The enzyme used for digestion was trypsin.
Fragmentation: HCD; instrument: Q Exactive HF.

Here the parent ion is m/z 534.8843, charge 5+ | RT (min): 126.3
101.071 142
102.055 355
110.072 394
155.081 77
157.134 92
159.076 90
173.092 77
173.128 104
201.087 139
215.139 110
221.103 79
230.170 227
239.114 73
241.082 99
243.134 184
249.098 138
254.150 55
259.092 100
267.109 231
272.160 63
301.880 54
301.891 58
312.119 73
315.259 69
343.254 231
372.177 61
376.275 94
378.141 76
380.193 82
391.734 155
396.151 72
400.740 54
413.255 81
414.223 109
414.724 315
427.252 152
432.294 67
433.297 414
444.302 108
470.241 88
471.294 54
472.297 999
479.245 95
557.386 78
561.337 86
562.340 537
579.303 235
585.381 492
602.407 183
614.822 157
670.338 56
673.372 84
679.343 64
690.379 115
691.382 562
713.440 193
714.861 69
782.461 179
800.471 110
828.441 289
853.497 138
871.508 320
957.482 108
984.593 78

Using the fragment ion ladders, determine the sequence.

Given a precursor m/z of 534.8843 and a charge of 5+, the neutral mass equals 2669.385 Da.

y-ion ladder, read starting at the C-terminus, from H2O plus a proton (19.018):
y1 376.275: +357.257 = K(+229.16)
y2 433.297: +57.022 = G
y3 562.340: +129.043 = E
y4 691.382: +129.042 = E
y5 828.441: +137.059 = H
y6 957.482: +129.041 = E
How far from the last y ion to MH+? 1712.91 = an unread stretch

The b-ion series, read from the N-terminus, with a start of 1.007 (one proton):
b1 343.254: +342.247 = L/I with the terminal +229.16
b2 472.297: +129.043 = E
b3 585.381: +113.084 = L/I
b4 713.440: +128.059 = Q
b5 800.471: +87.031 = S
b6 871.508: +71.037 = A
b7 984.593: +113.085 = L/I

Joining the ladders at b 984.593 and y 957.482: 729.32 = an unread stretch

Together the steps give [TMT6plex]-LELQSAL[gap 729.32]EHEEGK[TMT6plex], with each open stretch written as its mass. Each L may be isoleucine.

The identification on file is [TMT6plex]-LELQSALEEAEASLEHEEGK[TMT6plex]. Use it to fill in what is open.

729.32 Da is EEAEASL, whose residues add up to 729.318.
The peptide's calculated mass is 2669.380 Da.

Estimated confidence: confident
What each peak is: 376.28 [y1], 433.30 [y2], 562.34 [y3], 691.38 [y4], 828.44 [y5], 414.72 [y5^2], 957.48 [y6], 479.25 [y6^2], 579.30 [y8^2], 614.82 [y9^2], 679.34 [y10^2], 714.86 [y11^2], 343.25 [b1], 472.30 [b2], 585.38 [b3], 713.44 [b4], 800.47 [b5], 871.51 [b6], 984.59 [b7], 673.37 [y4-18], 470.24 [y6-18^2], 670.34 [y10-18^2], 782.46 [b5-18], 853.50 [b6-18], 315.26 [a1], 444.30 [a2], 557.39 [a3], 159.08 [int SA], 173.09 [int EA-28], 201.09 [int EA], 215.14 [int EL-28], 239.11 [int EH-28], 241.08 [int EE-18], 243.13 [int EL], 249.10 [int EH-18], 254.15 [int SAL-18], 259.09 [int EE], 267.11 [int EH], 272.16 [int SAL], 372.18 [int LEE], 378.14 [int EHE-18], 380.19 [int LEH], 396.15 [int EHE], 101.07 [immonium Q], 102.06 [immonium E], 110.07 [immonium H], 230.17 [intact tag]